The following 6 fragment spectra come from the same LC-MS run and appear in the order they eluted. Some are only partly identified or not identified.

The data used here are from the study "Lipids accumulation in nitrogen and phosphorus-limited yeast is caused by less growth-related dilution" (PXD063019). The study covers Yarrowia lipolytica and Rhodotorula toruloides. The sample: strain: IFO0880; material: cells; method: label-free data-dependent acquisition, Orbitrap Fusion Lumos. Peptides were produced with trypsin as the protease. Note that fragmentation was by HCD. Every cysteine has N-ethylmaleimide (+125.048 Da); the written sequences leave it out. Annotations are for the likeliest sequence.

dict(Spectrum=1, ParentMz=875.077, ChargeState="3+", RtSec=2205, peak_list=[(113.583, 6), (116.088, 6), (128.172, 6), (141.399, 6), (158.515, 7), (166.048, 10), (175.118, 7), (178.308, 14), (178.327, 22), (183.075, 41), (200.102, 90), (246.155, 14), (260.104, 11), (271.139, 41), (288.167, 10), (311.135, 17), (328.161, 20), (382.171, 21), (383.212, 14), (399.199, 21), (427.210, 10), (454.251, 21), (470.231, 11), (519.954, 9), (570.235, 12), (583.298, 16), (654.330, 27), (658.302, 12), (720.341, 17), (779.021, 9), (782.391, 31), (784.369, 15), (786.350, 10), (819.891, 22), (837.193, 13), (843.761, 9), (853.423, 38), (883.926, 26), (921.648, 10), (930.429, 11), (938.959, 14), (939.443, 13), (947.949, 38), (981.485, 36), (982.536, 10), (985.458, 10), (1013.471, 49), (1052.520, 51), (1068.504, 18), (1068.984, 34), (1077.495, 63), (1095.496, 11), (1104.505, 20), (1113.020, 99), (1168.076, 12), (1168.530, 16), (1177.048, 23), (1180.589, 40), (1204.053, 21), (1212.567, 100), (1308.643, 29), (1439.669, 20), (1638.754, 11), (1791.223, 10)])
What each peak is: 175.118 [y1 +R]; 246.155 [y2 +A]; 383.212 [y3 +H]; 454.251 [y4 +A]; 583.298 [y5 +E]; 654.330 [y6 +A]; 782.391 [y7 +Q]; 853.423 [y8 +A]; 427.210 [y8^2]; 981.485 [y9 +Q]; 1052.520 [y10 +A]; 1180.589 [y11 +Q]; 1308.643 [y12 +Q]; 1439.669 [y13 +M]; 720.341 [y13^2]; 784.369 [y14^2 +Q]; 1638.754 [y15 +A]; 819.891 [y15^2]; 883.926 [y16^2 +Q]; 947.949 [y17^2 +Q]; 1013.471 [y18^2 +M]; 1077.495 [y19^2 +Q]; 1113.020 [y20^2 +A]; 1177.048 [y21^2 +Q]; 1212.567 [y22^2 +A]; 200.102 [b2 +AQ]; 271.139 [b3 +A]; 399.199 [b4 +Q]; 470.231 [b5 +A]; 985.458 [b9]; 938.959 [y17-H2O^2]; 939.443 [y17-NH3^2]; 1068.504 [y19-H2O^2]; 1068.984 [y19-NH3^2]; 1104.505 [y20-NH3^2]; 1168.530 [y21-NH3^2]; 1204.053 [y22-NH3^2]; 183.075 [b2-NH3]; 382.171 [b4-NH3]; 260.104 [internal QM]; 328.161 [internal QAQ]
Best hit: AQAQAQMQQAQMQQAQAQAEAHAR
Confidence in the match: secure
Could also be: none close
Modifications: none; Theoretical neutral mass: 2622.2139 Da; Explained intensity: 83%; Bonds covered: 22 of 23; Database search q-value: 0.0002

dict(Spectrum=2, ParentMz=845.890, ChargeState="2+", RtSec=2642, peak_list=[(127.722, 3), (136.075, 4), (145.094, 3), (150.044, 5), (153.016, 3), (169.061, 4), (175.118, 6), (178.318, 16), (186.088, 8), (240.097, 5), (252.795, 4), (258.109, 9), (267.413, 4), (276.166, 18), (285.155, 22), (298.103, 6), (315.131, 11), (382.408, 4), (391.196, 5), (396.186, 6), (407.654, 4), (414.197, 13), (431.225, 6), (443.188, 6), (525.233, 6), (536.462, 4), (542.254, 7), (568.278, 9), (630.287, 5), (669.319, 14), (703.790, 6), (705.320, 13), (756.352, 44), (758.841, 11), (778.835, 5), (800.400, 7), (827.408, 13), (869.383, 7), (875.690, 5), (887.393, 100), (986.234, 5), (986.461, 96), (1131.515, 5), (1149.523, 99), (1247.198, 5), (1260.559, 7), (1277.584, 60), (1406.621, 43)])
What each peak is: 175.118 [y1 +R]; 276.166 [y2 +T]; 669.319 [y5 +TYE]; 756.352 [y6 +S]; 887.393 [y7 +M]; 986.461 [y8 +V]; 1149.523 [y9 +Y]; 1277.584 [y10 +Q]; 1406.621 [y11 +E]; 285.155 [b3 +VGQ]; 414.197 [b4 +E]; 542.254 [b5 +Q]; 705.320 [b6 +Y]; 869.383 [y7-H2O]; 1131.515 [y9-H2O]; 1260.559 [y10-NH3]; 630.287 [y10-H2O^2]; 758.841 [y12-H2O^2]; 396.186 [b4-H2O]; 525.233 [b5-NH3]; 186.088 [internal GQ]; 240.097 [internal QE-H2O]; 258.109 [internal QE]; 315.131 [internal GQE]; 391.196 [internal QYV]; 443.188 [internal GQEQ]; 136.075 [Y immonium]
Best hit: VGQEQYVMSTYETR
Confidence in the match: secure
Could also be: none close
Modifications: none; Theoretical neutral mass: 1689.7668 Da; Explained intensity: 84%; Bonds covered: 9 of 13; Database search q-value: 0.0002; Protein match: Organic solute transporter Ostalpha-domain containing protein (FGENESH: predicted gene_8.173, A0A0K3CIJ0); Species: Rhodotorula toruloides

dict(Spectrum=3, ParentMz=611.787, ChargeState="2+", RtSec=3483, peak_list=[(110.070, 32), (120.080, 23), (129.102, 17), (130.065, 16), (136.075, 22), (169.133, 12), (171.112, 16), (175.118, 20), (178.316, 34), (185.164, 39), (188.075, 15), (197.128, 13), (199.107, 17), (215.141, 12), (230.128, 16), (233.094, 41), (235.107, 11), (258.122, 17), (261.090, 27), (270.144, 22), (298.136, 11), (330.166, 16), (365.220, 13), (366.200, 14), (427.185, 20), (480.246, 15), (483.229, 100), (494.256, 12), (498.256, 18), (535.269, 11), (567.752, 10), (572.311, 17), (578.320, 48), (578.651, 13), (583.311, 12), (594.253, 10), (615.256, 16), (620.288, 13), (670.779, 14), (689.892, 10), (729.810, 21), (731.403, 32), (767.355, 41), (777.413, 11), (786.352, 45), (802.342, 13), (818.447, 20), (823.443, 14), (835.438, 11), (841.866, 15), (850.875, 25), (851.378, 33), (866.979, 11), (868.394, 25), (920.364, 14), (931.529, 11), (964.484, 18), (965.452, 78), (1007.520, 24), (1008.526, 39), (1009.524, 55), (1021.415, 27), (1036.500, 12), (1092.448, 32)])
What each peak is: 175.118 [y1 +R]; 620.288 [y5]; 767.355 [y6 +F]; 868.394 [y7 +T]; 965.452 [y8 +P]; 483.229 [y8^2]; 1036.500 [y9 +A]; 258.122 [b2 +WA]; 851.378 [y7-NH3]; 230.128 [a2]; 270.144 [internal APT]; 120.080 [F immonium]
Best hit: WAPTFADQMR
Confidence in the match: secure
Could also be: none close
Modifications: none; Theoretical neutral mass: 1221.5601 Da; Explained intensity: 28%; Bonds covered: 6 of 9; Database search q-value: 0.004; Protein match: Uncharacterized protein (FGENESH: predicted gene_10.91, A0A0K3CKD2); Species: Rhodotorula toruloides

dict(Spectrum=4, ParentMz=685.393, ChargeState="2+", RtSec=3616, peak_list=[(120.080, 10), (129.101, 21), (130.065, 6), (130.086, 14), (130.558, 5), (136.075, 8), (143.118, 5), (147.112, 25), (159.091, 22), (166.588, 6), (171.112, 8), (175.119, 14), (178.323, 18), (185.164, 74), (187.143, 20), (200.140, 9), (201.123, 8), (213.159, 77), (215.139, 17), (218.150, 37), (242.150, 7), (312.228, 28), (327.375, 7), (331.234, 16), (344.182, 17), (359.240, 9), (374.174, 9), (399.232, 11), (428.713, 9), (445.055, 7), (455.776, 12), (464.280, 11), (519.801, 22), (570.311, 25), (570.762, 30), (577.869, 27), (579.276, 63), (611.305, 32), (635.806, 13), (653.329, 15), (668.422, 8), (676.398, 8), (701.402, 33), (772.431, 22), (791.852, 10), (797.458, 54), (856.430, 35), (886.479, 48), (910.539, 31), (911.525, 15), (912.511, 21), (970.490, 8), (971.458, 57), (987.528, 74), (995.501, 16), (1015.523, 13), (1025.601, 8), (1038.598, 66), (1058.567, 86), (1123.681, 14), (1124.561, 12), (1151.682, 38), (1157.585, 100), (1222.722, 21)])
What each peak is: 175.119 [y1 +R]; 359.240 [y3 +LA]; 701.402 [y6 +NDI]; 772.431 [y7 +A]; 886.479 [y8 +N]; 987.528 [y9 +T]; 1058.567 [y10 +A]; 213.159 [b2 +LV]; 312.228 [b3 +V]; 970.490 [y9-NH3]; 570.311 [y11-H2O^2]; 185.164 [a2]; 676.398 [prec-H2O^2]
Best hit: LVVATNANDILAR
Confidence in the match: secure
Could also be: none close
Modifications: none; Theoretical neutral mass: 1368.7725 Da; Explained intensity: 32%; Bonds covered: 8 of 12; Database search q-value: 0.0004
Probable co-eluting peptide: VDRALLELQIAK, 2+, precursor 684.91. Ions: 147.112 [y1]; 218.150 [y2]; 331.234 [y3]; 910.539 [b8]; 1038.598 [b9]; 1151.682 [b10]; 1222.722 [b11]

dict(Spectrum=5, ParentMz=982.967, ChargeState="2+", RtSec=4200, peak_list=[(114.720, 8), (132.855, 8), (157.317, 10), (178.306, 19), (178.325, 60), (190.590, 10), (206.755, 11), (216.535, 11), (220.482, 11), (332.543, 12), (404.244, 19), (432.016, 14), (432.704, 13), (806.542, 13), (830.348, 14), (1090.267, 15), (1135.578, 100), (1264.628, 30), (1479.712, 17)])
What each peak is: 404.244 [y4]; 1135.578 [y11]; 1264.628 [y12 +E]; 1479.712 [y14 +SQ]; 830.348 [b7]
Best hit: DLQESQEPMFDAAVTVGK
Confidence in the match: uncertain
Could also be: none close

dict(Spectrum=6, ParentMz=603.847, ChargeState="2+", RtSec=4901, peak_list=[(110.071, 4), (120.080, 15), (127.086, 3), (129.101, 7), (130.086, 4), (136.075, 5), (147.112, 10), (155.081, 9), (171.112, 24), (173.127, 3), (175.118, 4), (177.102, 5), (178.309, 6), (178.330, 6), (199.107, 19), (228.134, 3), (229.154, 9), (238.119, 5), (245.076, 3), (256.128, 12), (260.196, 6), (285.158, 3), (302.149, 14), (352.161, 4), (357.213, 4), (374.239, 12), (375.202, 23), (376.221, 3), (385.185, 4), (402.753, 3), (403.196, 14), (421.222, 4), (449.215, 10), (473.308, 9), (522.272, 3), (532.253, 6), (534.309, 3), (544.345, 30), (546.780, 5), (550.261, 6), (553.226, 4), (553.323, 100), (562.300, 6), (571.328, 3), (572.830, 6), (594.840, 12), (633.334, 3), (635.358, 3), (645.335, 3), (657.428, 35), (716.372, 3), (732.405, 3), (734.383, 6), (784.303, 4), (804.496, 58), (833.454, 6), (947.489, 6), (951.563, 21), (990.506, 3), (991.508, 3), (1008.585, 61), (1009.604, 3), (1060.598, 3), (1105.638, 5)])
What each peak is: 147.112 [y1 +K]; 260.196 [y2 +L]; 374.239 [y3 +N]; 473.308 [y4 +V]; 544.345 [y5 +A]; 657.428 [y6 +L]; 804.496 [y7 +F]; 402.753 [y7^2]; 951.563 [y8 +F]; 1008.585 [y9 +G]; 1105.638 [y10 +P]; 553.323 [y10^2]; 199.107 [b2 +TP]; 256.128 [b3 +G]; 403.196 [b4 +F]; 550.261 [b5 +F]; 734.383 [b7 +LA]; 833.454 [b8 +V]; 947.489 [b9 +N]; 129.101 [y1-H2O]; 130.086 [y1-NH3]; 357.213 [y3-NH3]; 238.119 [b3-H2O]; 385.185 [b4-H2O]; 532.253 [b5-H2O]; 645.335 [b6-H2O]; 716.372 [b7-H2O]; 171.112 [a2]; 228.134 [a3]; 375.202 [a4]; 522.272 [a5]; 594.840 [prec-H2O^2]; 127.086 [internal PG-CO]; 155.081 [internal PG]; 302.149 [internal PGF]; 449.215 [internal PGFF]; 562.300 [internal PGFFL]; 633.334 [internal PGFFLA]; 120.080 [F immonium]
Best hit: TPGFFLAVNLK
Confidence in the match: secure
Could also be: none close
Modifications: none; Theoretical neutral mass: 1205.6808 Da; Explained intensity: 85%; Bonds covered: 10 of 10; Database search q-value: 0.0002